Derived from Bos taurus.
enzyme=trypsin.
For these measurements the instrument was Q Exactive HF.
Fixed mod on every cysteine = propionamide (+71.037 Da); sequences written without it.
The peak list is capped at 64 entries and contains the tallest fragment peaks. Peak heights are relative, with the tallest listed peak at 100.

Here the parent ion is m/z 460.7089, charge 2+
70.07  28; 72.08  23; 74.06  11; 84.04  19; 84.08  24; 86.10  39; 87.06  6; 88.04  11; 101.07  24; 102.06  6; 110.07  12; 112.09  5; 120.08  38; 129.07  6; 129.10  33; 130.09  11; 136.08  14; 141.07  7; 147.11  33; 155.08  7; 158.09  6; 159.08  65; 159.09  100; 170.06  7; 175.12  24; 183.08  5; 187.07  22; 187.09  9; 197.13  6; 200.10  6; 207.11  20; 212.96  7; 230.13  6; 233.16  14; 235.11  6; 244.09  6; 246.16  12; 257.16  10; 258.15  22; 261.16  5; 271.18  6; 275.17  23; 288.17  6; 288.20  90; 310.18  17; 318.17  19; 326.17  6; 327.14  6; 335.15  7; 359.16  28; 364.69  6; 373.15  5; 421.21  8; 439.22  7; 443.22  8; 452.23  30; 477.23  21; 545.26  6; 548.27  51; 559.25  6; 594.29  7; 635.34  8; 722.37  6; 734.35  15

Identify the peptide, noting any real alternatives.
* DAWASDQK, probability 99%

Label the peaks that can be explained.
{"imm Q-NH3": 84.04, "imm K-NH3": 84.08, "a1": 88.04, "imm Q": 101.07, "y1-H2O": 129.10, "y1-NH3": 130.09, "y1": 147.11, "a2": 159.08, "imm W": 159.09, "b2": 187.07, "y2-H2O": 257.16, "y2-NH3": 258.15, "y2": 275.17, "y6-NH3^2": 359.16, "b3": 373.15, "y4": 477.23, "y5": 548.27, "y6": 734.35}

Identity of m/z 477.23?
The peak at m/z 477.23 is assigned to y4, which represents the last 4 residues (SDQK), charge 1+.

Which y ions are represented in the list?
y1, y2, y4, y5 and y6.

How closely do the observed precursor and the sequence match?
The error is -0.3 ppm relative to the theoretical m/z of 460.7091.

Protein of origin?
VPS35 endosomal protein-sorting factor-like (VPS35L, A0ABI0NJF3), residues 197 to 204.